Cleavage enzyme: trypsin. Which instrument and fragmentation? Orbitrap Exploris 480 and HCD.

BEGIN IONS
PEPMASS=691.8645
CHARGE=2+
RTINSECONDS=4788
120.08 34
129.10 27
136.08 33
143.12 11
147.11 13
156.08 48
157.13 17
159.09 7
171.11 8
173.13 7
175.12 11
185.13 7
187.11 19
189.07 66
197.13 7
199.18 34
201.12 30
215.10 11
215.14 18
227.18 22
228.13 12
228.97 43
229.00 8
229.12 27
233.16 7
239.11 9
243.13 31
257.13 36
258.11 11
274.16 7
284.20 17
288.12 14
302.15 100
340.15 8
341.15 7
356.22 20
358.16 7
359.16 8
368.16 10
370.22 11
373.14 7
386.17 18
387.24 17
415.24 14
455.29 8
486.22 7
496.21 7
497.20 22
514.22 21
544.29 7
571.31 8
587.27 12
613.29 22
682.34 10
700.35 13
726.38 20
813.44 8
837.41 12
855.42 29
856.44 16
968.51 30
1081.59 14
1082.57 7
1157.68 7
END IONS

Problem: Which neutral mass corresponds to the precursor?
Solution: M = (m/z − 1.00728) × 2 = 1381.714 Da.

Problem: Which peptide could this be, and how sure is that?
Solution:
* MGLLLELVQETH - 90%

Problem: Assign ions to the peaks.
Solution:
143.12 internal-GL-CO
156.08 y1
171.11 internal-GL
189.07 b2
199.18 internal-LL-CO
215.14 internal-LE-CO
227.18 internal-LL
228.13 internal-VQ
239.11 y2-H2O
243.13 internal-LE
257.13 y2
258.11 internal-QE
274.16 a3
284.20 internal-GLL
302.15 b3
341.15 internal-QET-H2O
356.22 internal-LLE
359.16 internal-QET
368.16 y3-H2O
386.17 y3
387.24 a4
415.24 b4
455.29 internal-LELV
496.21 y4-H2O
497.20 y4-NH3
514.22 y4
613.29 y5
726.38 y6
837.41 y7-H2O
855.42 y7
968.51 y8
1081.59 y9

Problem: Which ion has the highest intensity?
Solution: m/z 302.15 is b3: the first 3 residues (MGL), charge 1+.

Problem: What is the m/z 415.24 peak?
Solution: Ion b4 is the peak at m/z 415.24: the first 4 residues (MGLL), charge 1+.

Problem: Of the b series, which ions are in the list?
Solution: b2, b3 and b4.